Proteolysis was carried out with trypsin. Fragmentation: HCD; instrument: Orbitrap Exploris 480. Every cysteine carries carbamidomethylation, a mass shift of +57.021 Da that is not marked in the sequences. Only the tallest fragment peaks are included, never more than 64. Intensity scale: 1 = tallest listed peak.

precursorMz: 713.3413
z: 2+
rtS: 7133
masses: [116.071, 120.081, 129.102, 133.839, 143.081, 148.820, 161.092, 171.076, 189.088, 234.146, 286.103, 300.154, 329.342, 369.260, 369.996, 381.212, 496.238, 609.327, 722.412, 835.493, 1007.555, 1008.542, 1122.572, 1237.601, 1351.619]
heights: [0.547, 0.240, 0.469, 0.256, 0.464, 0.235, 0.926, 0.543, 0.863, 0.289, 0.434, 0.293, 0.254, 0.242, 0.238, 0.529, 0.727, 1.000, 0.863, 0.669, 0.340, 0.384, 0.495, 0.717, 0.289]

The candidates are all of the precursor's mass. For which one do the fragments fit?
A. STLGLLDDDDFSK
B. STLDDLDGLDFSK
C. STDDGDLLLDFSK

Choice C (STDDGDLLLDFSK). Series b and y, matched ions: 5 for A, 6 for B and 10 for C.

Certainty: 99%
Ions assigned: 609.327 (y5), 161.092 (a2), 189.088 (b2), 722.412 (y6), 496.238 (y4), 1237.601 (y11), 835.493 (y7), 171.076 (b2-H2O), 381.212 (y3), 1122.572 (y10), 129.102 (y1-H2O), 286.103 (b3-H2O), 1007.555 (y9), 234.146 (y2), 120.081 (Imm-F)